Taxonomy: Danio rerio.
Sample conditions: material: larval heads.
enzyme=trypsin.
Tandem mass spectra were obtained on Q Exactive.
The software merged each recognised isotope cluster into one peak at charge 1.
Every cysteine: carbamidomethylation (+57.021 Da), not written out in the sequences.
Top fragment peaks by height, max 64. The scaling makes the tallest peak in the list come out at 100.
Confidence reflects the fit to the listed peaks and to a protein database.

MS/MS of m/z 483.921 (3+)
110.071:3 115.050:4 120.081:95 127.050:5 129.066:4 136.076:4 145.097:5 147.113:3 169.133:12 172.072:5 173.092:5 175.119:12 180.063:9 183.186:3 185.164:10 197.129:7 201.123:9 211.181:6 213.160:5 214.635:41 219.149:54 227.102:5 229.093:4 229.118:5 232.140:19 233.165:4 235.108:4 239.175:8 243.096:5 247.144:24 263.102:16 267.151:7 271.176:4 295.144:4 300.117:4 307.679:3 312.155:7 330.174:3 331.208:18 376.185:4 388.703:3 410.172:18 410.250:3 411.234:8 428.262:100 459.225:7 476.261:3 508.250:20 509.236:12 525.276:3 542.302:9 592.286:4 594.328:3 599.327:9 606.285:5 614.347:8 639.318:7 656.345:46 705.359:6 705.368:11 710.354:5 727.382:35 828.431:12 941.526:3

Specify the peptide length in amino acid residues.
It contains 14 residues.

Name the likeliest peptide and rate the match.
* VFFDLTAGGNPVGR, probability 99%

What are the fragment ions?
428.262	y4
120.081	imm(F)
219.149	a2
656.345	y7
214.635	y4^2
727.382	y8
247.144	b2
232.140	y2
410.172	int(FFD)
331.208	y3
263.102	int(FD)
828.431	y9
175.119	y1
169.133	int(PV-CO)
509.236	b4
599.327	y6
542.302	y5
201.123	int(DL-CO)
411.234	y4-NH3
197.129	int(PV)
267.151	int(FF-CO)
639.318	y7-NH3
705.359	b6-H2O
172.072	int(GN)
145.097	int(TA-CO)
173.092	int(TA)
229.118	int(DL)
710.354	y8-NH3
229.093	int(GGN)
115.050	int(GG)
376.185	int(FDL)
129.066	int(AG)
235.108	int(FD-CO)
295.144	int(FF)
410.250	y4-H2O
941.526	y10
525.276	y5-NH3

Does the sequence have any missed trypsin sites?
There are none.

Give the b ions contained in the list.
b2 and b4.